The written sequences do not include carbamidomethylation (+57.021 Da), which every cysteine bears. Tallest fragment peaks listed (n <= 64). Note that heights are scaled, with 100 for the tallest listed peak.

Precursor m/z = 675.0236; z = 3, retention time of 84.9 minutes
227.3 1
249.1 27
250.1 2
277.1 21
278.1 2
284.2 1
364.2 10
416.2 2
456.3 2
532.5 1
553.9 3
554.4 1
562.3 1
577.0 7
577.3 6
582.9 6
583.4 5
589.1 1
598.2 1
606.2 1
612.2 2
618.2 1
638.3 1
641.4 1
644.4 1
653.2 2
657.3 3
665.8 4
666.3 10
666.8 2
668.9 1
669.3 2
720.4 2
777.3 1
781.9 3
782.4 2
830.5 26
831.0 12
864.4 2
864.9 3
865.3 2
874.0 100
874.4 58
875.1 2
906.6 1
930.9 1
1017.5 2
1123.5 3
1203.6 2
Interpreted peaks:
y10 1123.5
y14²⁺ 781.9
y15²⁺ 830.5
y16²⁺ 874.0
b2 277.1
b3 364.2
y16-H2O²⁺ 864.9
b6-H2O 653.2
a2 249.1
Sequence: YISPPLTQHEANILMAPK
Posterior probability: 0.90
Modified residues: none | Formula: C92H147N23O26S | Theoretical neutral mass: 2022.0608 Da | Intensity explained: 55% | Backbone bonds with an ion: 4 of 17 | Source protein: Uncharacterized protein (AB1Y20_021734, A0AB34JN27) | Observed mass: 2022.049 Da | Residues the ladder does not order: Y1-I2, P5-Q8, H9-K18

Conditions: The sample under study is from Prymnesium parvum. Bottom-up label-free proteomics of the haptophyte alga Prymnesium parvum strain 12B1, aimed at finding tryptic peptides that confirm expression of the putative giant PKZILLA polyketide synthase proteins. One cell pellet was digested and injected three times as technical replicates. The protease here was trypsin. Spectra were recorded on Orbitrap Fusion using CID fragmentation. Fragments were measured at unit resolution, so match them within 0.5 m/z.